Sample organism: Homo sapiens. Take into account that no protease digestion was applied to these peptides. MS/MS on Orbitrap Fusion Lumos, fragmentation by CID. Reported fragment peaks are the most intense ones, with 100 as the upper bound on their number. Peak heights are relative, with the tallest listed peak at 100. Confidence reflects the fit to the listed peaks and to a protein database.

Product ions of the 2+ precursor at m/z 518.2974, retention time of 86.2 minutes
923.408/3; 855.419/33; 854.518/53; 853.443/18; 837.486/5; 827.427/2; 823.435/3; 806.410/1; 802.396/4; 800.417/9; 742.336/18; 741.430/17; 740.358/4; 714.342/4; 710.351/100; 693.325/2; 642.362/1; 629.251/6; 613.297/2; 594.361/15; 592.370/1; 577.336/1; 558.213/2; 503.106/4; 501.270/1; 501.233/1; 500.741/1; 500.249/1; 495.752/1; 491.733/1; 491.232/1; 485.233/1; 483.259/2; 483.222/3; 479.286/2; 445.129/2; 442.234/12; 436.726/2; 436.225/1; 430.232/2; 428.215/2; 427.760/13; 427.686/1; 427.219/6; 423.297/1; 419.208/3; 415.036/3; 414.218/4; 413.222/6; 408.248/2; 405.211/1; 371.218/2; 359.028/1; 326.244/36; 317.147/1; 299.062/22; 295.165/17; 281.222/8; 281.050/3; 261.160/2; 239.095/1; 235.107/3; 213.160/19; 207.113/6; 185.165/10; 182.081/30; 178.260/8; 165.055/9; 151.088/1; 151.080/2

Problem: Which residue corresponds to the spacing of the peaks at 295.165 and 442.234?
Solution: Subtraction gives 147.069, which matches the residue mass of phenylalanine (F) (147.068).

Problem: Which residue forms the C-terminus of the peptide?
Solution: Tyrosine, written Y.

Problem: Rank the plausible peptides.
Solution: {"IVLPGNFLY": "very strong, 99%"}

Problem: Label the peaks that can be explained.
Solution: y6 = 710.351 | b8 = 854.518 | b3 = 326.244 | y1 = 182.081 | b2 = 213.160 | y2 = 295.165 | b7 = 741.430 | b6 = 594.361 | y3 = 442.234 | a2 = 185.165 | b8-NH3 = 837.486 | y7 = 823.435 | y6-NH3 = 693.325 | internal-FL = 261.160 | y5 = 613.297 | b4 = 423.297 | b6-NH3 = 577.336 | y7-NH3 = 806.410